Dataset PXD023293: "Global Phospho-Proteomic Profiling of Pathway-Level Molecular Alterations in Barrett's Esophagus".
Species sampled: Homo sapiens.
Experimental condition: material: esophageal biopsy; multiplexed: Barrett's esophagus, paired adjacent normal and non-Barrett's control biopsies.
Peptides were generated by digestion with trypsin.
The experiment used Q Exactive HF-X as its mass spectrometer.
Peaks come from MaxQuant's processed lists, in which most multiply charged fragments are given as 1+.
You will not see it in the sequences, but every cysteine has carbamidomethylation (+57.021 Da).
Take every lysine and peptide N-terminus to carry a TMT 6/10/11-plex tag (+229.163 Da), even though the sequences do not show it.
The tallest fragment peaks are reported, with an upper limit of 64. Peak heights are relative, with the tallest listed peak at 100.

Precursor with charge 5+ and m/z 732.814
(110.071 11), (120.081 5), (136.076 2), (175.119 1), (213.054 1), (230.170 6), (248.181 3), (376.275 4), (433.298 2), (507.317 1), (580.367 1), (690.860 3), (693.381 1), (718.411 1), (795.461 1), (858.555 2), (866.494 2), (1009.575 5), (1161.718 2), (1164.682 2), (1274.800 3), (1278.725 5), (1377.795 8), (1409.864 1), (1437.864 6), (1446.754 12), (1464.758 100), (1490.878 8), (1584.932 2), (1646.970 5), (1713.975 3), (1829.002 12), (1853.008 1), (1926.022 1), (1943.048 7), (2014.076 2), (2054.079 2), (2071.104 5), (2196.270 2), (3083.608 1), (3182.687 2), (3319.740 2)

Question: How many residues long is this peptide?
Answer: It has 24 residues.

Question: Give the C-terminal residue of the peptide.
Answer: Lysine, i.e. K.

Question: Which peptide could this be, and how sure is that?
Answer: RKDGVFLYFEDNAGVIVNNKGEMK
Chance of being right: 0.99

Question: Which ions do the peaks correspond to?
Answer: 376.275: y(1) | 507.317: y(2) | 693.381: y(4) | 1164.682: y(6) | 1278.725: y(7) | 1377.795: y(8) | 1490.878: y(9) | 1646.970: y(11) | 858.555: b(3) | 1161.718: b(6) | 1274.800: b(7) | 1437.864: b(8) | 1584.932: b(9) | 1713.975: b(10) | 1829.002: b(11) | 1943.048: b(12) | 2014.076: b(13) | 2071.104: b(14) | 1926.022: b(12)-NH3 | 2054.079: b(14)-NH3 | 1409.864: a(8) | 120.081: immonium F | 136.076: immonium Y | 230.170: cleaved tag

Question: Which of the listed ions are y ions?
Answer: y1, y2, y4, y6, y7, y8, y9 and y11.

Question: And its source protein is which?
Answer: Large ribosomal subunit protein uL14 (RPL23, P62829), residues 90 to 113.

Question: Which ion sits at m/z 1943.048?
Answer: Peak at m/z 1943.048, assigned b(12): the first 12 residues (RKDGVFLYFEDN), charge 1+.

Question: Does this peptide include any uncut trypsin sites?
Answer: Yes; the enzyme missed 3, after R1, K2 and K20.